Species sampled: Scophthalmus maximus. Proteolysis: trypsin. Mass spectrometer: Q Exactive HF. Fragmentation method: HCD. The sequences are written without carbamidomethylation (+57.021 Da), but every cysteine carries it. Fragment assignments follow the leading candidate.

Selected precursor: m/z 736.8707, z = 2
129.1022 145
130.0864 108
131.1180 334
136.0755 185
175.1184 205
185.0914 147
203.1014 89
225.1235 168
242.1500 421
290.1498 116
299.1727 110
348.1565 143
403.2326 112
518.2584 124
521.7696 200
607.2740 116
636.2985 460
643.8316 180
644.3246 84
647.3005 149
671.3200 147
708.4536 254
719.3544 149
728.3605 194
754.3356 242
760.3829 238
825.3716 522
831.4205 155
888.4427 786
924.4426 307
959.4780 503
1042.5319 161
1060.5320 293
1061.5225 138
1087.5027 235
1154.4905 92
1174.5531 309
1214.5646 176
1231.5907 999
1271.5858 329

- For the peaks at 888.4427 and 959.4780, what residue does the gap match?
  That is a gap of 71.0353, so it matches alanine (A) (residue mass 71.0371).

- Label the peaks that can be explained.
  {"y12": 1231.5907, "y8": 888.4427, "y9": 959.4780, "b2": 242.1500, "y10": 1060.5320, "y6": 760.3829, "y1": 175.1184, "y10-H2O^2+": 521.7696, "parent-NH3^2+": 728.3605, "y12-NH3": 1214.5646, "b2-NH3": 225.1235, "y7": 831.4205, "y5": 647.3005, "y13-H2O^2+": 671.3200, "y4": 518.2584, "y2": 290.1498, "y3": 403.2326, "b3": 299.1727}

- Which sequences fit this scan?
  LQGNTAGALEDLDR
Est. probability: 0.99
Other candidates: n/a
Apparently also in the isolation window: TTPSYVAFTDSER (2+, m/z 737.34): b2 203.1014, y6 754.3356, y7 825.3716, y8 924.4426, y9 1087.5027, y11 1271.5858